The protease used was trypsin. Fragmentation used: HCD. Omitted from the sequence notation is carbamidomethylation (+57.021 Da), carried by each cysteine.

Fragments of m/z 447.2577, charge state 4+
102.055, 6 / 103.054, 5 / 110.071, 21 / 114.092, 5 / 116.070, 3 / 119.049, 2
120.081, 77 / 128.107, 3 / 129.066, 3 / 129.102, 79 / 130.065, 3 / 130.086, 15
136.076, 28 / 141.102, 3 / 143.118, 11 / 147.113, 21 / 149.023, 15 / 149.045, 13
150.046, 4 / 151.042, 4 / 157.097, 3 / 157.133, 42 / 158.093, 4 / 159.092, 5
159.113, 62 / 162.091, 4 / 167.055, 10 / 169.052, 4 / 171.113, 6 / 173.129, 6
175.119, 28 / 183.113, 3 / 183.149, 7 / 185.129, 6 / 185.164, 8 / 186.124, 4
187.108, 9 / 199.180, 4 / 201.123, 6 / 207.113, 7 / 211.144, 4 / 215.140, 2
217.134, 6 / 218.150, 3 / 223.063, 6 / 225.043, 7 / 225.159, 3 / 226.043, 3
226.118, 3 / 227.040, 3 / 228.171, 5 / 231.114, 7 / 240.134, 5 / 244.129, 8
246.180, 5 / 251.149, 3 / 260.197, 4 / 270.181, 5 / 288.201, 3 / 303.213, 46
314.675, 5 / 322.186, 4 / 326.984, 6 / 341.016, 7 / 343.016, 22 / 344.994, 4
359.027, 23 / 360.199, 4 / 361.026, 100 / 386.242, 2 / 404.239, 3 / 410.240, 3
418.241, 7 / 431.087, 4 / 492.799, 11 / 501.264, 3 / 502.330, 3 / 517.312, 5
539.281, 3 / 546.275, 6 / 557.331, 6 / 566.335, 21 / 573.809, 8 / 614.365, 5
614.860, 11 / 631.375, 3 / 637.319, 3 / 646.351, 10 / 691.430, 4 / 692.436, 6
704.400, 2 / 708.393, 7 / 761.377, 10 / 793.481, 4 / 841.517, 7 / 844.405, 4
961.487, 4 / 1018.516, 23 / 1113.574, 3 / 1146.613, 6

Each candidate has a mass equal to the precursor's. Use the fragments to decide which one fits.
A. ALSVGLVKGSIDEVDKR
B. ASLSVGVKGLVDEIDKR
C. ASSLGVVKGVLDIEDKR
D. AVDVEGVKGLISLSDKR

The answer is A. Ion types: b and y; matched: 12 for A, 3 for B, 3 for C and 4 for D.

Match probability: 0.99
Annotation:
* 175.119 = y1
* 303.213 = y2
* 418.241 = y3
* 517.312 = y4
* 646.351 = y5
* 761.377 = y6
* 961.487 = y8
* 1018.516 = y9
* 1146.613 = y10
* 573.809 = y10(2+)
* 708.393 = y13(2+)
* 185.129 = b2
* 158.093 = y1-NH3
* 314.675 = y5-H2O(2+)
* 410.240 = b5-H2O
* 157.133 = a2
* 226.118 = internal-SVG-H2O
* 244.129 = internal-SVG
* 270.181 = internal-VGL
* 386.242 = internal-KGSI
* 102.055 = immonium E